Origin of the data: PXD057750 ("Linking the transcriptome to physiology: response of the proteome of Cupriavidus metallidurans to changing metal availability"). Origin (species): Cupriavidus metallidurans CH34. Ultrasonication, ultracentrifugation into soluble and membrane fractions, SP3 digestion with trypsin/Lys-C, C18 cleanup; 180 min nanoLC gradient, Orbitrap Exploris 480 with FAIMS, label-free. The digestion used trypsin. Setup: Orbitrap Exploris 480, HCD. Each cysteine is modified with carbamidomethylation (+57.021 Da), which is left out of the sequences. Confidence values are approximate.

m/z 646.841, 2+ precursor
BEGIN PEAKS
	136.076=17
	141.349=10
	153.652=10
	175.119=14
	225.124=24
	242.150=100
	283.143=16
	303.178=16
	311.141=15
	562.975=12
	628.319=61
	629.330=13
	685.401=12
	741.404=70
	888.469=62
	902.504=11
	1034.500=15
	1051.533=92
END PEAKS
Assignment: LQYFISTHGAR
Match probability: 99%
Could also be: nothing close
Elemental formula: C59H89N17O16; Explained intensity: 88%; Source protein: DNA-directed RNA polymerase subunit beta' (rpoC, Q1LI21); Species: Cupriavidus metallidurans; Measured neutral mass: 1291.667 Da; Specificity: one end was not made by the enzyme
Fragment ions: 175.119 [y1]; 303.178 [y3]; 628.319 [y6]; 741.404 [y7]; 888.469 [y8]; 1051.533 [y9]; 242.150 [b2]; 1034.500 [y9-17]; 225.124 [b2-17]; 283.143 [internal YF-28]; 311.141 [internal YF]; 136.076 [Imm-Y]